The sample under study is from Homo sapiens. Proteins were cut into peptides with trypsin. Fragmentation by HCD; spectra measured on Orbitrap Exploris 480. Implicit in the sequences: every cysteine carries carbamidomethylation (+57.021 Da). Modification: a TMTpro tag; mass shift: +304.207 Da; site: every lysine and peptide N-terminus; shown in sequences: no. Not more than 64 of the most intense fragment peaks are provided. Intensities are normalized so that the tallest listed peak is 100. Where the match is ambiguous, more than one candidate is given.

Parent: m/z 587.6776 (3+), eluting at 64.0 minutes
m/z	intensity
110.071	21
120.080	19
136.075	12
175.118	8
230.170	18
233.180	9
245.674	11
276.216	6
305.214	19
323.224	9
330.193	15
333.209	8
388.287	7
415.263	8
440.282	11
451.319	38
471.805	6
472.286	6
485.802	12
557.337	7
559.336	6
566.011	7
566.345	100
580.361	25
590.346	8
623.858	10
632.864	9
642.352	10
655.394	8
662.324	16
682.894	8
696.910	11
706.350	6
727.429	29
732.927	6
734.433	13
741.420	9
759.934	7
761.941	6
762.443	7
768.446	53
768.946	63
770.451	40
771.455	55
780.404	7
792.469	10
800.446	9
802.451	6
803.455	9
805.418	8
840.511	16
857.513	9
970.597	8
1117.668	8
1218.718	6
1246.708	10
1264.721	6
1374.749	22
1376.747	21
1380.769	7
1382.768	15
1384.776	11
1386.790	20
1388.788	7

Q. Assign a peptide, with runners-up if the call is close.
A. M[Oxidation]RDVVLFEK, high, 99%

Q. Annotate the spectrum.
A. parent-CH4SO(3+) (566.345), y1 (451.319), y3 (727.429), y2 (580.361), immonium F (120.080), cleaved tag (305.214), y4 (840.511), b8-CH4SO (1246.708), b5-CH4SO (857.513), y8(2+) (655.394), b6-CH4SO (970.597), b4-NH3 (805.418), b7-CH4SO (1117.668), b3-NH3 (706.350)

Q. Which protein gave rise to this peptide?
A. Plasminogen (PLG, P00747), residues 88 to 96; number of other genes with the same peptide: 1.